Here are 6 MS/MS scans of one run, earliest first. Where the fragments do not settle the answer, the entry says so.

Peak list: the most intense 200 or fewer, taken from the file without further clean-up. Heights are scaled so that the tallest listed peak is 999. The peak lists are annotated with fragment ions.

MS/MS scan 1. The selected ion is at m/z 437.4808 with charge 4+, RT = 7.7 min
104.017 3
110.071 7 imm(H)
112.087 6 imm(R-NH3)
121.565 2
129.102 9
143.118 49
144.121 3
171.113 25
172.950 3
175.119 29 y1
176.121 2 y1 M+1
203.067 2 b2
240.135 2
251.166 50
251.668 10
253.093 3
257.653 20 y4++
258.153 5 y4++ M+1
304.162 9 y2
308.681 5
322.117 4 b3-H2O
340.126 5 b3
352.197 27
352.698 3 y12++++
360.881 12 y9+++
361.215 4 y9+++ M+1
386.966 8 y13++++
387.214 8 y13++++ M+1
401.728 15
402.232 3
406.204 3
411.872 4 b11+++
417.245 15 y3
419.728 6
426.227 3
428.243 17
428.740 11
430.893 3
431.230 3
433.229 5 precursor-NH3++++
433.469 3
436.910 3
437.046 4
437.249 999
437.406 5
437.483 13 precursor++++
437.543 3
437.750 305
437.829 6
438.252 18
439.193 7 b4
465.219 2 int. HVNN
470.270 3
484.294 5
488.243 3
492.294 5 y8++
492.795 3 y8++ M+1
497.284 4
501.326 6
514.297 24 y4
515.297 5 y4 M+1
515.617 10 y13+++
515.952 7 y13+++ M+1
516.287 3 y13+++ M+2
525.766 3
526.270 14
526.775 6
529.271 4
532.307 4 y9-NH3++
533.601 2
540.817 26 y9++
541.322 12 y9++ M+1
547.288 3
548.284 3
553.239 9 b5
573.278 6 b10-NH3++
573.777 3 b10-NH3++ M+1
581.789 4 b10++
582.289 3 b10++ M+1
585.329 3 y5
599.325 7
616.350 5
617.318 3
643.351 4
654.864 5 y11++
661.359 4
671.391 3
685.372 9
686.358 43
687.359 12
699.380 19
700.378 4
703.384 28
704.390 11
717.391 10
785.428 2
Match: SDHVNNPNRKAPLER
Estimated confidence: near certain, 99%

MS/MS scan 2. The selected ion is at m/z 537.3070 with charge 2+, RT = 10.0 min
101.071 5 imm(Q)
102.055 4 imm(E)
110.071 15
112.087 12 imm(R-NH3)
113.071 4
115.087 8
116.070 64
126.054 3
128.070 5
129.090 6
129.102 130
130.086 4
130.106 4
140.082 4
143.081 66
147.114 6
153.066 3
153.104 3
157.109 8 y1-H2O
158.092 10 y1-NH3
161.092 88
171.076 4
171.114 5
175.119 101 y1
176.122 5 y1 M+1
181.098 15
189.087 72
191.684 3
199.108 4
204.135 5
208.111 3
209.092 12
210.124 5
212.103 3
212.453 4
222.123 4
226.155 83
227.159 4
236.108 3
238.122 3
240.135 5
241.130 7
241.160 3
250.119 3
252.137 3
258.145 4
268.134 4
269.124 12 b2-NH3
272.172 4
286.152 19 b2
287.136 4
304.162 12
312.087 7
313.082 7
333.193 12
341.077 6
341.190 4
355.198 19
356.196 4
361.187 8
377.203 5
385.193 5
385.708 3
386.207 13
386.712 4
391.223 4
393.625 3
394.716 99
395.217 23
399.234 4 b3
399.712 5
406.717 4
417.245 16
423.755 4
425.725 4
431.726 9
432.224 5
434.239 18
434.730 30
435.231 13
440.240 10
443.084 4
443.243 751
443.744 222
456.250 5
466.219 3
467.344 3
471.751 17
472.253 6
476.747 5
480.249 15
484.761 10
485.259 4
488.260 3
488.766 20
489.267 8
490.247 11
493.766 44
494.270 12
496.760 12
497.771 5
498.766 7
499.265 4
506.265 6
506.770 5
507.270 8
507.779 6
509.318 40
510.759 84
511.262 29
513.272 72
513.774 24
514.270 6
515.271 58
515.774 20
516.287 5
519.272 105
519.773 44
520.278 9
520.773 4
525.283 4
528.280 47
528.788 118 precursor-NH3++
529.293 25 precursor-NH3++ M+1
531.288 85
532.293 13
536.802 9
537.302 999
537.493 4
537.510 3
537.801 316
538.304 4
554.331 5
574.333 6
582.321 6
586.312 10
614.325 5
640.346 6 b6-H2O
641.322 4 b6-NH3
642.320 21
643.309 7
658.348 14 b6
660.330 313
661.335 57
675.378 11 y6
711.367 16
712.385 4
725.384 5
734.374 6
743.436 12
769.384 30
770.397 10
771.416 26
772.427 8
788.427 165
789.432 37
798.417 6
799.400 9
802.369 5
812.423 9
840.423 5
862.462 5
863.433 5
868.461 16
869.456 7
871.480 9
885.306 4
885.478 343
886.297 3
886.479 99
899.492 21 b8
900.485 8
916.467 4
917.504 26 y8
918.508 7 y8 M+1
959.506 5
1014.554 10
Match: REIGTTIQR
Estimated confidence: very likely, 90%

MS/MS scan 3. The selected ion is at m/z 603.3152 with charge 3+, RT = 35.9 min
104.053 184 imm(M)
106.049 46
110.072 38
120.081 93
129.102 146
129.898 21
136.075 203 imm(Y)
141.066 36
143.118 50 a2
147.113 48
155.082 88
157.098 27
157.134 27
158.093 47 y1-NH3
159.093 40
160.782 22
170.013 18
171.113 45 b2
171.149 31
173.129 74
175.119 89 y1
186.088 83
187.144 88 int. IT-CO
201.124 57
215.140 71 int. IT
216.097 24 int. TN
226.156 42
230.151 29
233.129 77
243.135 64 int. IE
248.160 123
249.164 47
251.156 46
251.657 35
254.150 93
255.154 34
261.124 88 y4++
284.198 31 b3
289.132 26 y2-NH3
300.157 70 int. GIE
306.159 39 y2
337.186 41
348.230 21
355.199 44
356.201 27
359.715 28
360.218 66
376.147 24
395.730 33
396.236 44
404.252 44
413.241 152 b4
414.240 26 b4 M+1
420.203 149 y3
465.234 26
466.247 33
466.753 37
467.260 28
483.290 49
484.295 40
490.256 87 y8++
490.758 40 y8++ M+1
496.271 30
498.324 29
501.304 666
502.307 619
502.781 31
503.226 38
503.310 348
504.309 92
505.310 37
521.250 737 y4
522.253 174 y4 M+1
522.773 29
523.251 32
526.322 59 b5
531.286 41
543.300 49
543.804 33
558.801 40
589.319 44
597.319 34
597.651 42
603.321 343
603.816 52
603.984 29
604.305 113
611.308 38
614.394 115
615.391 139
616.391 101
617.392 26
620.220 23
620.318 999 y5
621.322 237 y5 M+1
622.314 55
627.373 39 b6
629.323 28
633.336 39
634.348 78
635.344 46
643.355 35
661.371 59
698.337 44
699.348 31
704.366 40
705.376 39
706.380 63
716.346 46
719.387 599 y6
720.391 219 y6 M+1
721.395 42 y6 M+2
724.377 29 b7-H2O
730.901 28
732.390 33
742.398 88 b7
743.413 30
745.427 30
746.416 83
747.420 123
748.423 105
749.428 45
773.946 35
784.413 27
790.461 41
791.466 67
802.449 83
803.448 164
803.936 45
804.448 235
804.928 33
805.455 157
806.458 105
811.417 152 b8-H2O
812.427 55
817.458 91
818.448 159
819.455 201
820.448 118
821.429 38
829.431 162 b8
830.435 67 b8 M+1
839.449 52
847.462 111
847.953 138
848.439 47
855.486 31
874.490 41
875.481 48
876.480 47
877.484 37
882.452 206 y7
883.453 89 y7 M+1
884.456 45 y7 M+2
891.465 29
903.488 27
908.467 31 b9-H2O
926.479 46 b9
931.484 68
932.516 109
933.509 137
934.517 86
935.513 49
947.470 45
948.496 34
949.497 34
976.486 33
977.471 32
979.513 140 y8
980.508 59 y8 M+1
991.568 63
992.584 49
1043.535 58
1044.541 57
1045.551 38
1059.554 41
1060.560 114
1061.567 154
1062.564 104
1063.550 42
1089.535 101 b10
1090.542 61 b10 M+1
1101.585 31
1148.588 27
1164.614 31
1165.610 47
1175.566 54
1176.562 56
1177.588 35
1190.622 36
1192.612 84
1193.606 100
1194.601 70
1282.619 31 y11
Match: IGIEITDSPYVVTNMR
Estimated confidence: near certain, 99%
Probable second peptide in the scan: ISFRELANAGMIPGVTK, charge 3, m/z 602.00; its peaks: 147.113 y1, 201.124 b2, 248.160 y2, 404.252 y4, 501.304 y5, 633.336 b5, 745.427 y7, 746.416 b6, 802.449 y8, 817.458 b7, 1059.554 b10

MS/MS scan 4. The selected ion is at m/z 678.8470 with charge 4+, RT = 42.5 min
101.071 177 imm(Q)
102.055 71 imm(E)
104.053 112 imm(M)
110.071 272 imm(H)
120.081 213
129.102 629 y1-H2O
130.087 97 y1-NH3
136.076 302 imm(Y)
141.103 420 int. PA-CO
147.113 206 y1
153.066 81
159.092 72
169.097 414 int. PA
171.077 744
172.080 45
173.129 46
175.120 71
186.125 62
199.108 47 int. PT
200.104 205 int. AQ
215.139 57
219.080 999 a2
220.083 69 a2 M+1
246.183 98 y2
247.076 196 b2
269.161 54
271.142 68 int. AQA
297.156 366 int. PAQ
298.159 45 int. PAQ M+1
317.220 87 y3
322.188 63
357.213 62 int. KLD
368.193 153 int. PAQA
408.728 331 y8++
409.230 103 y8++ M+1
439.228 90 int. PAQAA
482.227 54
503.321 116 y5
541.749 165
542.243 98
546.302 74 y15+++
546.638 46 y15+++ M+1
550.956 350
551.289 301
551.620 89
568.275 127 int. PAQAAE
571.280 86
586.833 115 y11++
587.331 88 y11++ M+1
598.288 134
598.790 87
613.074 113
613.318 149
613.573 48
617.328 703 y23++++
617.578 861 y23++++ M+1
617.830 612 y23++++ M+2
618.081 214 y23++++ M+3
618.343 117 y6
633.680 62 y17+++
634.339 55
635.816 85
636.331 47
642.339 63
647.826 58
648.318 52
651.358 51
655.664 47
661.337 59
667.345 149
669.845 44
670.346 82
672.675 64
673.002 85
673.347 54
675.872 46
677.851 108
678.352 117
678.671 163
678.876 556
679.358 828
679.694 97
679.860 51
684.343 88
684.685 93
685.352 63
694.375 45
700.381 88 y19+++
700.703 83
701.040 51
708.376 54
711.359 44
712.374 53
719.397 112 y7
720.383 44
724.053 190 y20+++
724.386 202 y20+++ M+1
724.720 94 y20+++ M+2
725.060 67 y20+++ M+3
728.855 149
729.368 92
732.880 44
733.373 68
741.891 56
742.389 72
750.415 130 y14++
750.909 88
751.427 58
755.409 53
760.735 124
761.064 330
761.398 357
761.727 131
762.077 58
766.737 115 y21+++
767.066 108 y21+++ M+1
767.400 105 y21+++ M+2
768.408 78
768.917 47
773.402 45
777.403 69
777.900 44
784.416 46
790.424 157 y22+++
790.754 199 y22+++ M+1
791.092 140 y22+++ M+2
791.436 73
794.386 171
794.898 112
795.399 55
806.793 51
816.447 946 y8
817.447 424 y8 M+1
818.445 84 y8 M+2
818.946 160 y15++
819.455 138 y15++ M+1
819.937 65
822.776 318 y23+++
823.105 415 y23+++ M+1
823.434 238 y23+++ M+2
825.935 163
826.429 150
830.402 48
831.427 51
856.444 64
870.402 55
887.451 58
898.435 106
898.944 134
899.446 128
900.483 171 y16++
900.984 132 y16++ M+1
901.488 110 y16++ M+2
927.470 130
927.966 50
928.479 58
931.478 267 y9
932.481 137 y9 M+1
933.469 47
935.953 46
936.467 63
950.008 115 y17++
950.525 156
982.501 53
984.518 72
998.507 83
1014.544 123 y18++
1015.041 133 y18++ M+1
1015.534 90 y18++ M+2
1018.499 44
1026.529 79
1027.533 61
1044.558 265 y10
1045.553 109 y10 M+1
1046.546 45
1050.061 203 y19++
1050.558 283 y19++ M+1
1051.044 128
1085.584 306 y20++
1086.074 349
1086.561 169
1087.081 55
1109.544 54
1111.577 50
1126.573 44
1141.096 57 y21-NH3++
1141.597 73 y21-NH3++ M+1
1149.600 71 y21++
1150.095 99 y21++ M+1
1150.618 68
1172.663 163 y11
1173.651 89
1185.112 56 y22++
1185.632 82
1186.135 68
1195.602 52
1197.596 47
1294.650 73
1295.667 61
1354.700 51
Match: DMPAQAAEVYHDLVKLDPTDSVAVK
Estimated confidence: near certain, 99%

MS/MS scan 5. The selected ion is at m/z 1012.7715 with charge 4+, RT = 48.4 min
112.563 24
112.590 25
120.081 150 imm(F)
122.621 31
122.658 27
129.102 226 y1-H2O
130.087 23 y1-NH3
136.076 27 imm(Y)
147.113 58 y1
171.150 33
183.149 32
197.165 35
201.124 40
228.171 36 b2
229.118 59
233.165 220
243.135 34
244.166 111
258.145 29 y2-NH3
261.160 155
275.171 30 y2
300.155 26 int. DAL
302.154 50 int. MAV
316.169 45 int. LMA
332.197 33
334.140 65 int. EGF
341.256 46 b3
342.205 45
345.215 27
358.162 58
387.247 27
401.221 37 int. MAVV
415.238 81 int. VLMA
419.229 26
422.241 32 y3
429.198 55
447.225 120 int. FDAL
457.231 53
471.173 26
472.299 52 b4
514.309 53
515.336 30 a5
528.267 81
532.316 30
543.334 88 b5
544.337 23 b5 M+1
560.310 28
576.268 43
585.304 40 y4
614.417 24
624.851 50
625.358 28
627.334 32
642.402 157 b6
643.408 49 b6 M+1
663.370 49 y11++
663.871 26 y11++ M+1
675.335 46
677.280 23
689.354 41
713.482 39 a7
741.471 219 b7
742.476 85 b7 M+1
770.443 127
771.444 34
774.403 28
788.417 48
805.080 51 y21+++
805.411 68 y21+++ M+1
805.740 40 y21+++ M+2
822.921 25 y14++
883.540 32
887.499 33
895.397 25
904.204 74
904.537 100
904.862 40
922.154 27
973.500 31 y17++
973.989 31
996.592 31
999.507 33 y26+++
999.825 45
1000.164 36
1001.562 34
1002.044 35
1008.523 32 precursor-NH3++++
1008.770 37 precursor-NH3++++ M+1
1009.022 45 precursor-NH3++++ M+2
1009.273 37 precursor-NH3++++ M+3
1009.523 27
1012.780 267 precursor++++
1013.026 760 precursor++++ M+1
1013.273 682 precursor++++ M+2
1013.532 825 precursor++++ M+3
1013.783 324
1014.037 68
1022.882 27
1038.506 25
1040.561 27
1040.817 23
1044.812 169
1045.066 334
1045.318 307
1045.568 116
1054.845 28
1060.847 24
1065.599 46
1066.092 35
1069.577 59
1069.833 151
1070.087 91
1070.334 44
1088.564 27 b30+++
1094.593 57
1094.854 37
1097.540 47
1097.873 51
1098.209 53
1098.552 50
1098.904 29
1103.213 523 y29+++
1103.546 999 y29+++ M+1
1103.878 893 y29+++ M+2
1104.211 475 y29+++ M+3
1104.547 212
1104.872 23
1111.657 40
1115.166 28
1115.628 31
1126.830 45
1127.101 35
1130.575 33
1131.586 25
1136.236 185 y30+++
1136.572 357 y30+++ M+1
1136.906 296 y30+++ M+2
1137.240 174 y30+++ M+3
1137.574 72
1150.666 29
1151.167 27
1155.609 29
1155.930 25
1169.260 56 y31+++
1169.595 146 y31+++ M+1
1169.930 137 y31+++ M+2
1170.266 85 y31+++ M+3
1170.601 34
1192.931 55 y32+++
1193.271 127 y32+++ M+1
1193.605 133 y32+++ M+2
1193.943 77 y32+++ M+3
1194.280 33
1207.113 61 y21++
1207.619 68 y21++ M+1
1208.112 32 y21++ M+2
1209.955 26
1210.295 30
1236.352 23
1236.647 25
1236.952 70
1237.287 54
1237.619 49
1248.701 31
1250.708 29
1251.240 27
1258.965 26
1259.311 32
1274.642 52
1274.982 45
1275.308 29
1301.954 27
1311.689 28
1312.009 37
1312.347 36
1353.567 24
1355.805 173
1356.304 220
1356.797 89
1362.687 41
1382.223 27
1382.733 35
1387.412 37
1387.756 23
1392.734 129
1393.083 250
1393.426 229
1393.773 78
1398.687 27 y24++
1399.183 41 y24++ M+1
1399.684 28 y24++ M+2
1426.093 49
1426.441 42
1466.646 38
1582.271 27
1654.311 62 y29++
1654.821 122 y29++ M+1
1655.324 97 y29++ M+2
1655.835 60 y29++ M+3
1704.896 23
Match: KVLMAVVPVDTVHMDVRPDTAEGFDALRSLAEYFQK
Estimated confidence: very likely, 90%

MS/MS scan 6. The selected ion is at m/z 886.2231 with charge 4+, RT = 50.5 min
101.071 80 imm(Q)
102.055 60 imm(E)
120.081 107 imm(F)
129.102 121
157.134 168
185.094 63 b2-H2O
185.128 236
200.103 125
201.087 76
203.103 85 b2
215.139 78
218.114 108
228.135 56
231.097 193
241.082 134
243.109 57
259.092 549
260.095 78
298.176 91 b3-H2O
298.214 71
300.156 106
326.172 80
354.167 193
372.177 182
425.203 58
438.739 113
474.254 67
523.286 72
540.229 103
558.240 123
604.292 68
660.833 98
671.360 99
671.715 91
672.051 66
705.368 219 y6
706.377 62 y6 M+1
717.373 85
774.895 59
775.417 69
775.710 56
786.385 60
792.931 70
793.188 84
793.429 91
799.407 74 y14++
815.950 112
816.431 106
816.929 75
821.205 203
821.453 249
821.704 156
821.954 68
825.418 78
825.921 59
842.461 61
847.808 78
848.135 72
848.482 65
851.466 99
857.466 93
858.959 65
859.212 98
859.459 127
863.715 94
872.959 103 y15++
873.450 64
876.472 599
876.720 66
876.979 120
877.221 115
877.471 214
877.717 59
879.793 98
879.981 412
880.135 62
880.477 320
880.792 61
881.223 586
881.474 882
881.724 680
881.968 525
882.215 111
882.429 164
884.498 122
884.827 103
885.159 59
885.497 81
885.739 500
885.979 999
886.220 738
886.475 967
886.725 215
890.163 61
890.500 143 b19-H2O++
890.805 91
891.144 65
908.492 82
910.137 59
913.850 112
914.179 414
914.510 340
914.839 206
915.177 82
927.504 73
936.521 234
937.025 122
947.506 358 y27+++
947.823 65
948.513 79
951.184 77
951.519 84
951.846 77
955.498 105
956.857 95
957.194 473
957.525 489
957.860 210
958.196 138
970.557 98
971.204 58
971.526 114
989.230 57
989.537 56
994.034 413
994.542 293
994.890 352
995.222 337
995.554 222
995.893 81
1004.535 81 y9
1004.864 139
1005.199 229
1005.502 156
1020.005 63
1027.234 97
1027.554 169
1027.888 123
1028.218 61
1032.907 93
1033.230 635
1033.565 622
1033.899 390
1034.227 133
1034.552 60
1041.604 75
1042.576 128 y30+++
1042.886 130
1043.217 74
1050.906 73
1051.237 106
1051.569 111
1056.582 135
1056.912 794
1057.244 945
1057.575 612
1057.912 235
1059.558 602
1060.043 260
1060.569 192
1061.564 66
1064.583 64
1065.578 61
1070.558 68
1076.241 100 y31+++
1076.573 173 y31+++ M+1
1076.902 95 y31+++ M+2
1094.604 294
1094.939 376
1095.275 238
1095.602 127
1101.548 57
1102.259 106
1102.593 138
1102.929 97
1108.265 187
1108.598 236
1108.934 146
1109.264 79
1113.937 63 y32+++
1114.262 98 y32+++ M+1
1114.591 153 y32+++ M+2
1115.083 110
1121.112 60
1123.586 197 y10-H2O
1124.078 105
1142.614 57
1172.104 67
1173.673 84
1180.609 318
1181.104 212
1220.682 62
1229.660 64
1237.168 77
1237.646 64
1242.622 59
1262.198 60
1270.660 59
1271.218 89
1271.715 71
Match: TTLTLTAIAQAQKSGGLAAFIDVEHALDPQYAAR
Estimated confidence: toss-up, 60%
Probable second peptide in the scan: ALLNQMDLGASLEQLLAPGKANSFR, charge 3, m/z 886.48; its peaks: 185.128 b2, 298.214 b3, 671.360 b6, 786.385 b7, 876.472 y8

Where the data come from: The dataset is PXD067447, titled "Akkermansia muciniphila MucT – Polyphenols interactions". Taxonomy: Akkermansia muciniphila ATCC BAA-835. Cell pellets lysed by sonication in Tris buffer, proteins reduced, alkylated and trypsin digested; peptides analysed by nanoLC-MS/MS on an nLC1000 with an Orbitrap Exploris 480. The sample: strain: MucT (ATCC BAA-835); material: cells; medium: basal medium; treatment: vehicle control; time: 12 h. Digest: trypsin. Acquired on Orbitrap Exploris 480 with HCD.